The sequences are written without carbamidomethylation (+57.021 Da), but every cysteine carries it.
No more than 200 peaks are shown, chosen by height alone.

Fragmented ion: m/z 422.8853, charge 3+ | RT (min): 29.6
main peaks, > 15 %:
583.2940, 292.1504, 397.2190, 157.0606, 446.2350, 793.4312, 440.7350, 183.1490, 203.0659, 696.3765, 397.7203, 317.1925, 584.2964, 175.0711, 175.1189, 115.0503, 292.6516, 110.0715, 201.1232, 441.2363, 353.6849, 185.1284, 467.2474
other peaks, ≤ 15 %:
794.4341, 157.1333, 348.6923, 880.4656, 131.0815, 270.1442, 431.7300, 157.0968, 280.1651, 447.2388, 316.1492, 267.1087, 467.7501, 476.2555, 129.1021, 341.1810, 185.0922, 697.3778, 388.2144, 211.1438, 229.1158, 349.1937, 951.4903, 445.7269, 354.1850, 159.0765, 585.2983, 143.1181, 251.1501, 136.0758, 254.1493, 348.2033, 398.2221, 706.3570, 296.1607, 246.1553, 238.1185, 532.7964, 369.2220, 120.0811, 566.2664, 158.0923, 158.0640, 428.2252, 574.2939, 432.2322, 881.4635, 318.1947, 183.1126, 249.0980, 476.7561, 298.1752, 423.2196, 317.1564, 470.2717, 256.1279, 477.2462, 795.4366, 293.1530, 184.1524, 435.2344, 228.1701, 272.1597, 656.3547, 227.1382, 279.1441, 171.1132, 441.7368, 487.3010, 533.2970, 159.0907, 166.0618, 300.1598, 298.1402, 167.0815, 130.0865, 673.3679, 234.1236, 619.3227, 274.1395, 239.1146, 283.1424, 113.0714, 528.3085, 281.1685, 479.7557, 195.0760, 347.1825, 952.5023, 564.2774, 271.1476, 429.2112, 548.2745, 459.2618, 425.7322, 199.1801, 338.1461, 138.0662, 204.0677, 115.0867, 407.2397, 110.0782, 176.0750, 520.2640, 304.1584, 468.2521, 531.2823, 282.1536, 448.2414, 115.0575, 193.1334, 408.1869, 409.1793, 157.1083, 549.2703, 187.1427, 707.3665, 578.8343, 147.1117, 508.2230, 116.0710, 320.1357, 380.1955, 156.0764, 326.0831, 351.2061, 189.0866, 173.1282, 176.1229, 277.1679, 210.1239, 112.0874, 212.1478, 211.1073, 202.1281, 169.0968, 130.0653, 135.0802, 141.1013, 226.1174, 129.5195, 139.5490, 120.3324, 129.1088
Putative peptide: SDLASPIHEAAR
How sure: very high, 99%
Mods: none
Calculated monoisotopic mass: 1265.6364 Da
Protein match: Ankyrin repeat and SOCS box protein 9 (ASB9, Q96DX5)
Precursor neutral mass: 1265.634 Da
Residues whose order the peaks leave open: S1-D2
Peak identities: H immonium (110.0715), R-NH3 immonium (112.0874), int(AS-CO) (131.0815), int(SP-CO) (157.0968), y1-H2O (157.1083), int(LA-CO) (157.1333), y1-NH3 (158.0923), int(AS) (159.0765), int(SP-H2O) (167.0815), a2 (175.0711), y1 (175.1189), a2 iso1 (176.0750), y1 iso1 (176.1229), int(PI-CO) (183.1490), int(PI-CO) iso1 (184.1524), int(SP) (185.0922), int(LA) (185.1284), int(DL-CO) (201.1232), int(DL-CO) iso1 (202.1281), b2 (203.0659), b2 iso1 (204.0677), int(PI) (211.1438), int(PI) iso1 (212.1478), int(DL) (229.1158), int(ASP-H2O) (238.1185), int(HE-CO) (239.1146), y2 (246.1553), int(HE-H2O) (249.0980), int(IH) (251.1501), int(LAS-H2O) (254.1493), int(ASP) (256.1279), int(HE) (267.1087), int(LAS) (272.1597), int(SPI-H2O) (280.1651), int(SPI-H2O) iso1 (281.1685), y5-H2O 2+ (283.1424), y5 2+ (292.1504), y5 2+ iso1 (292.6516), y5 2+ iso2 (293.1530), b3-H2O (298.1402), int(SPI) (298.1752), b3 (316.1492), y3 (317.1925), y3 iso1 (318.1947), int(HEA-H2O) (320.1357), int(HEA) (338.1461), int(PIH) (348.2033), y6 2+ (348.6923), y6 2+ iso1 (349.1937), int(IHE) (380.1955), y7-H2O 2+ (388.2144), y7 2+ (397.2190), y7 2+ iso1 (397.7203), y7 2+ iso2 (398.2221), int(HEAA) (409.1793), y4-H2O (428.2252), y4-NH3 (429.2112), y8-H2O 2+ (431.7300), y8-H2O 2+ iso1 (432.2322), int(SPIH) (435.2344), y8 2+ (440.7350), y8 2+ iso1 (441.2363), y8 2+ iso2 (441.7368), y4 (446.2350), y4 iso1 (447.2388), y4 iso2 (448.2414), y9-H2O 2+ (467.2474), y9-H2O 2+ iso1 (467.7501), y9-H2O 2+ iso2 (468.2521), y9 2+ (476.2555), y9 2+ iso1 (476.7561), int(PIHE) (477.2462), y10 2+ (532.7964), y10 2+ iso1 (533.2970), y5-NH3 (566.2664), y5 (583.2940), y5 iso1 (584.2964), y5 iso2 (585.2983), int(PIHEAA) (619.3227), y6 (696.3765), y6 iso1 (697.3778), y7 (793.4312), y7 iso1 (794.4341), y7 iso2 (795.4366), y8 (880.4656), y8 iso1 (881.4635), y9 (951.4903), y9 iso1 (952.5023)

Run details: The sample was prepared from Homo sapiens. Acquired with HCD fragmentation.